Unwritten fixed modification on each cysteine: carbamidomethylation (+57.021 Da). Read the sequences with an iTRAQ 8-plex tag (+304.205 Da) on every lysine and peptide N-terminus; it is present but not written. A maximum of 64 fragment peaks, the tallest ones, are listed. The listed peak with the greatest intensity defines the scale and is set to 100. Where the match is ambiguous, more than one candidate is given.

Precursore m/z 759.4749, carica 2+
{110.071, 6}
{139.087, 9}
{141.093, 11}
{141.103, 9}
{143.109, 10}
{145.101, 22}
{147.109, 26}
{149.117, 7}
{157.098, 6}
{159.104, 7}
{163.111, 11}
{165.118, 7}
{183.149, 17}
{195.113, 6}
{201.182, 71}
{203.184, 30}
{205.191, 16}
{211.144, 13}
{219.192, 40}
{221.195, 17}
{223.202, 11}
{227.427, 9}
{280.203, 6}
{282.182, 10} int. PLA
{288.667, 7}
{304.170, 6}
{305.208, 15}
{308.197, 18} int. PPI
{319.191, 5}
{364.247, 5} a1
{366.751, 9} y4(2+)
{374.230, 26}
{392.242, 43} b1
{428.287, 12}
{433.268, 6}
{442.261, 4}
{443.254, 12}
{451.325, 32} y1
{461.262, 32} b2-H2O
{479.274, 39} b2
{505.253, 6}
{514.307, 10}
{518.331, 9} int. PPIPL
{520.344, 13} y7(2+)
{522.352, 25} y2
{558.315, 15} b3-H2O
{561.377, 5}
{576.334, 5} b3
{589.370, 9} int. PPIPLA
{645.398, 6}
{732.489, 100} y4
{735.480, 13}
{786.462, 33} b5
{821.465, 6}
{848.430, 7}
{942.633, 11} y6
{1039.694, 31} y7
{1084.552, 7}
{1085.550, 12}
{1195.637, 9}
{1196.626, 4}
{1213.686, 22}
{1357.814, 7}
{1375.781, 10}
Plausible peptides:
- SSPPIPLAK, 0.99
Modifications: only the fixed ones; Calculated monoisotopic mass: 1516.9438 Da; Mass error: -5.7 ppm; Matched intensity: 43%; Bonds covered: 6 of 8; Residues the ladder does not order: P4-I5, P6-L7

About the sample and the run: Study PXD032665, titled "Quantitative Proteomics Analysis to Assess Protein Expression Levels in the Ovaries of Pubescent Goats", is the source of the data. Taxonomy: Capra hircus. Conditions of this sample: strain: Anhui white goat; material: ovary; itraq mix: prepubertal and pubertal ovaries. The proteins had been digested by trypsin. For these measurements the instrument was Q Exactive HF.